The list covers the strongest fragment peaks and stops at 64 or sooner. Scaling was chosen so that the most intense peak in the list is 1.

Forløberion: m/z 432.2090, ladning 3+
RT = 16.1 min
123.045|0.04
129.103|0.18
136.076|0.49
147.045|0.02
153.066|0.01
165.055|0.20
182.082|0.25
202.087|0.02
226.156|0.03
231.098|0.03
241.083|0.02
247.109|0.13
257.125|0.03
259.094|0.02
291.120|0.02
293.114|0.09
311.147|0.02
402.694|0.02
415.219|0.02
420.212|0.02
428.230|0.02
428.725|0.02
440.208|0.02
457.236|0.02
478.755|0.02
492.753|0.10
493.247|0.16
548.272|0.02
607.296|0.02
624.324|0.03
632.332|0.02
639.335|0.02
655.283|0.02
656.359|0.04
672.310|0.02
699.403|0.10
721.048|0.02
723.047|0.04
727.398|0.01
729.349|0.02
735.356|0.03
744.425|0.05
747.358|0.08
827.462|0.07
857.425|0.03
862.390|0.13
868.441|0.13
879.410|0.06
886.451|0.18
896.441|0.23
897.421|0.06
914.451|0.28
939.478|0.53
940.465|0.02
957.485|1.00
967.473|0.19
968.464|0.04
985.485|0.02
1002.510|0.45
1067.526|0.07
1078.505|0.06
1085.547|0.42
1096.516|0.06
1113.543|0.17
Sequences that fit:
1) EEARRQSGAQY, probability 99%
Formula: C52H83N19O20; Monoisotopic mass: 1293.6062 Da; Precursor mass error: -0.8 ppm; Matched intensity: 57%; Cleavages seen: 5 of 10; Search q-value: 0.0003; Neutral mass: 1293.605 Da
Fragment assignments:
136.076  imm(Y)
182.082  y1
231.098  a2
241.083  b2-H2O
257.125  int(GAQ)
259.094  b2
293.114  y2-NH3
420.212  b7-H2O^2
493.247  b9^2
548.272  b10-H2O^2
624.324  b5-H2O
857.425  b7
886.451  a8
896.441  b8-H2O
897.421  b8-NH3
914.451  b8
957.485  a9
967.473  b9-H2O
968.464  b9-NH3
985.485  b9
1085.547  a10
1096.516  b10-NH3
1113.543  b10

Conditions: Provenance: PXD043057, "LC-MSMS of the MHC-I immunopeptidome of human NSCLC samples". The sample comes from Homo sapiens. Sample details: material: lung tumor tissue; clinical group: non-small cell lung carcinoma; extract: MHC class I immunoprecipitation (W6/32), eluted peptides. The peptides were analyzed without enzymatic digestion. What were the spectra measured on? orbitrap.